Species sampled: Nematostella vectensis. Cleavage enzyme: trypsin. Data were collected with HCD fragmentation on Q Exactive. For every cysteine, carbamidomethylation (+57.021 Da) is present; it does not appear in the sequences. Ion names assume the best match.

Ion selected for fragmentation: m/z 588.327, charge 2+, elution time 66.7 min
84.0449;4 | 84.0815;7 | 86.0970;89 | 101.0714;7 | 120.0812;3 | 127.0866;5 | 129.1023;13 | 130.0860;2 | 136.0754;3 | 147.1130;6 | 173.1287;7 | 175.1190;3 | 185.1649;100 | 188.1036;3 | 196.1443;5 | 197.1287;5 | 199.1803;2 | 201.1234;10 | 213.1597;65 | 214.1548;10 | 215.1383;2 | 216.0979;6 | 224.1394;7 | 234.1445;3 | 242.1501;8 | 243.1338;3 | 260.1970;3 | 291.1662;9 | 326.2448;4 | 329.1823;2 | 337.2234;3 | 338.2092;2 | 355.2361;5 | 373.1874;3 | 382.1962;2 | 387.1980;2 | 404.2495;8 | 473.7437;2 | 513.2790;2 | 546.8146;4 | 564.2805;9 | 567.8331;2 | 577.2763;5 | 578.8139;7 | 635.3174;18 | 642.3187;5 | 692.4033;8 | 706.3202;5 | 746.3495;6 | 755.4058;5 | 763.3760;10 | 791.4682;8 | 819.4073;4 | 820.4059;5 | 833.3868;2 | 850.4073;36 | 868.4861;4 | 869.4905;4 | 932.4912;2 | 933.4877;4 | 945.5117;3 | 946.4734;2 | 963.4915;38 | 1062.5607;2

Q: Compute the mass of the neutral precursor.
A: M = (m/z − 1.00728) × 2 = 1174.639 Da.

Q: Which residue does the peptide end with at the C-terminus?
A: That is lysine (K).

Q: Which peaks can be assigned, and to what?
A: 84.04 immonium Q-NH3; 84.08 immonium K-NH3; 86.10 immonium L/I; 101.07 immonium Q; 129.10 y1-H2O+; 130.09 y1-NH3+; 147.11 y1+; 173.13 internal LS-CO; 185.16 a2+; 188.10 internal SQ-CO; 201.12 internal LS; 213.16 b2+; 216.10 internal SQ; 234.14 y2+; 291.17 y3+; 326.24 b3+; 329.18 internal LSQ; 373.19 y7-H2O++; 404.25 y4+; 564.28 y5+; 635.32 y6+; 746.35 y7-NH3+; 763.38 y7+; 833.39 y8-NH3+; 850.41 y8+; 946.47 y9-NH3+; 963.49 y9+; 1062.56 y10+

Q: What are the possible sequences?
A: LVLSQACLGSK (confidence 0.99)

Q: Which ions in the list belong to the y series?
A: y1, y2, y3, y4, y5, y6, y7, y8, y9 and y10.

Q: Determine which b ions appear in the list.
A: b2 and b3.

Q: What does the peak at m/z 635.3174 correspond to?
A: Identity of m/z 635.3174: y6+ - the last 6 residues (ACLGSK), charge 1+.

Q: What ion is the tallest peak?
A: The ion at m/z 185.1649 is a2+, corresponding to the first 2 residues (LV), charge 1+, minus CO.